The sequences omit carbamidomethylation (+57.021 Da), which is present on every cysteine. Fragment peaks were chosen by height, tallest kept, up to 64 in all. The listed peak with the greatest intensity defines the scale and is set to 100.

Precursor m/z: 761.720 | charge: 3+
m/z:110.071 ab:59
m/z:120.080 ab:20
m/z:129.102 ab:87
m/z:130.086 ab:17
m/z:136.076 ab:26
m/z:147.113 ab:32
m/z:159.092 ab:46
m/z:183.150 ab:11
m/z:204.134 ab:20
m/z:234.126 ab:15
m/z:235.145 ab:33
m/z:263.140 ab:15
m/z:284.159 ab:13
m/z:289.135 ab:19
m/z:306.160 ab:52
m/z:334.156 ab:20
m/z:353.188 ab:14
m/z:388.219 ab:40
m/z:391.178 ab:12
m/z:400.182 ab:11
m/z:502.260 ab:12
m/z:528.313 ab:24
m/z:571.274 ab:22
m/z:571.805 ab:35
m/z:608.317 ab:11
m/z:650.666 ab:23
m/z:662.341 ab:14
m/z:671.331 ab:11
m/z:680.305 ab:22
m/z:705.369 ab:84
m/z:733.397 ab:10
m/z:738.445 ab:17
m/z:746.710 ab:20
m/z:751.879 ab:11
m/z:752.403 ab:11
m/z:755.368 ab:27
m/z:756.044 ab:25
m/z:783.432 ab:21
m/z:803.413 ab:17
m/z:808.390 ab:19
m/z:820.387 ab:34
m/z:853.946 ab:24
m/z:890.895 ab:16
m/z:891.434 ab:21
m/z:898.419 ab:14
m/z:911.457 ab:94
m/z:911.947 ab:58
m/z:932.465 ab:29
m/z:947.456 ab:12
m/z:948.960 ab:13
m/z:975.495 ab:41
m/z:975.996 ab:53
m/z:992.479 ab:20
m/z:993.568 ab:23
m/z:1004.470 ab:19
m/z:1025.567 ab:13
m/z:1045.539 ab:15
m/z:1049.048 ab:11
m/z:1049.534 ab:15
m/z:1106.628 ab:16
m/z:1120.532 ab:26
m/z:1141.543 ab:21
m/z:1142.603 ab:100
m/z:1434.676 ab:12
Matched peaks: H immonium = 110.071; F immonium = 120.080; y1-H2O = 129.102; y1-NH3 = 130.086; y1 = 147.113; W immonium = 159.092; y2 = 204.134; a2 = 306.160; b2 = 334.156; y4 = 388.219; y5 = 502.260; b9^2 = 571.274; y11^2 = 571.805; y18^3 = 650.666; y14-H2O^2 = 752.403; prec-NH3^3 = 756.044; y8 = 803.413; y16^2 = 853.946; b15^2 = 891.434; y17^2 = 911.457; y9 = 932.465; y18^2 = 975.495; y18^2 13C = 975.996; b8 = 1004.470; y10 = 1045.539; y19^2 = 1049.048; b9 = 1141.543; y11 = 1142.603
Candidate: WFKDGQELHPLETTVNPSGK
How sure: high, 99%
Lower-ranked matches: -
Calculated monoisotopic mass: 2282.1331 Da; Intensity explained: 57%; Bonds covered: 13 of 19; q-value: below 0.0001
Likely co-fragmented peptide: YVPGTSGPSNTVQTADPFTGAGR, charge 3, m/z 760.70; its peaks: b2 = 263.140; y6 = 608.317; y7 = 705.369; y10 = 992.479; y11 = 1120.532

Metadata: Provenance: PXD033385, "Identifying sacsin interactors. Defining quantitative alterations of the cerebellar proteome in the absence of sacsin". Organisms in this study: Homo sapiens and Mus musculus. Sample details: strain: C57BL/6; material: cerebellum; genotype: Sacs knockout; extract: whole tissue lysate (8 M urea); method: Orbitrap Exploris 480. The proteins had been digested by trypsin. Ion dissociation was performed by HCD.